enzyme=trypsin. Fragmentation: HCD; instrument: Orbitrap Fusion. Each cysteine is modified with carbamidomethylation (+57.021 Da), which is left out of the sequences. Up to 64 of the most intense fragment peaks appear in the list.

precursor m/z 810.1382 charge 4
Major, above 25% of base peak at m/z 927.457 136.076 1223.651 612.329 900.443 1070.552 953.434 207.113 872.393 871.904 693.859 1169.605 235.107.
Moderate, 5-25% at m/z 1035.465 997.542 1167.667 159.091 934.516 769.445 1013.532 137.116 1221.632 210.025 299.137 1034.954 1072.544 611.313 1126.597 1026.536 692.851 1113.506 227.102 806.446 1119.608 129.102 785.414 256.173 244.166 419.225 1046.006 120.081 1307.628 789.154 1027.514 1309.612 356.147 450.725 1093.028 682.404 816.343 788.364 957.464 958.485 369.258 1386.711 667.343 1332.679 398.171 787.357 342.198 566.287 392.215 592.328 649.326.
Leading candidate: ISRVEAEDLGVYYCFQGSHVPYTFGGGTK
ID confidence: probable
Runners-up: nothing close
Chemical formula: C146H213N37O45S
Monoisotopic mass: 3236.5237 Da
Measured neutral mass: 3236.524 Da
Stretches of unproven order: I1-E7, C14-Q16, G17-H19, P21-Y22, G25-K29
Ions assigned:
- y(5), 419.225
- y(6), 566.287
- y(7), 667.343
- y(9), 927.457
- y(10), 1026.536
- y(13), 1307.628
- y(16)^2, 871.904
- y(17)^2, 953.434
- y(18)^2, 1034.954
- b(7), 785.414
- b(8), 900.443
- b(8)^2, 450.725
- b(9), 1013.532
- b(10), 1070.552
- b(11), 1169.605
- b(12), 1332.679
- y(1)-18, 129.102
- y(7)-18, 649.326
- immonium F, 120.081
- immonium Y, 136.076
- y(18)^2 iso1, 1035.465